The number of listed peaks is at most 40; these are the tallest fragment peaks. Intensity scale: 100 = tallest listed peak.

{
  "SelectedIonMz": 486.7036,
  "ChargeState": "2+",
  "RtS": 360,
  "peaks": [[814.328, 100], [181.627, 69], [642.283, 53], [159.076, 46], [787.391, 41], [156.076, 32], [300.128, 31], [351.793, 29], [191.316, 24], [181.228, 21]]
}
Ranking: {"SAGDDNLSGH": "probable"}
Elemental formula: C37H57N13O18 | Calculated monoisotopic mass: 971.3945 Da | Precursor error: -1.9 ppm | Backbone bonds with an ion: 4 of 9 | Protein match: Protein MEH1 (MEH1, Q02205) | Protein positions: 110-119 | Protein's organism: Saccharomyces cerevisiae | Precursor neutral mass: 971.393 Da | Peptide ends: one end was not made by the enzyme
What each peak is:
  156.076 y1
  159.076 b2
  300.128 y3
  642.283 y6
  814.328 y8

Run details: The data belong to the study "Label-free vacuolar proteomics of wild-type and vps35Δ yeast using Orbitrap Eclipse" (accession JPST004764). The sample derives from Saccharomyces cerevisiae. Recorded for this sample: strain: BY4741; material: isolated vacuoles; genotype: vps35 deletion; time: stationary phase. The digest was prepared with trypsin. Instrument: Orbitrap Eclipse, HCD.